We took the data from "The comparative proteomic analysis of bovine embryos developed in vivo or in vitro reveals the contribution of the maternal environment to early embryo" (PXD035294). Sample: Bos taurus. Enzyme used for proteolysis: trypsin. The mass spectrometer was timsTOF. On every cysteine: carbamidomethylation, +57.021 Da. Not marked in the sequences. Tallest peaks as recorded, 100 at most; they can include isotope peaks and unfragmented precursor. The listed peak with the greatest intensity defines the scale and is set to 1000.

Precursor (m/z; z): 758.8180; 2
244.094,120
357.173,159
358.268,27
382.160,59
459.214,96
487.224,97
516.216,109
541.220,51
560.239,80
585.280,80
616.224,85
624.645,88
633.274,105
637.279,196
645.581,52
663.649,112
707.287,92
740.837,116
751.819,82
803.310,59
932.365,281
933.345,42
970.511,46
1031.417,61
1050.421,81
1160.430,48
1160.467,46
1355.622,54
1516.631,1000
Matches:
  NEIEVEEDHCSR, 90%
Elemental formula: C59H93N19O26S | Calculated mass: 1515.6260 Da | Share of listed intensity explained: 61% | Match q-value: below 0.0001 | Protein: Kinesin-like protein (KIF23, A5D7N6) | Residues: 782-793 | Organism: Bos taurus | Measured neutral mass: 1515.621 Da | Residues the ladder does not order: N1-E2, E7-R12
Interpreted peaks:
1516.63	p
932.37	y7
637.28	y10 2+
357.17	b3
244.09	b2
516.22	y8 2+
585.28	b5
1031.42	y8
803.31	y6
541.22	y4-H2O
1160.47	y9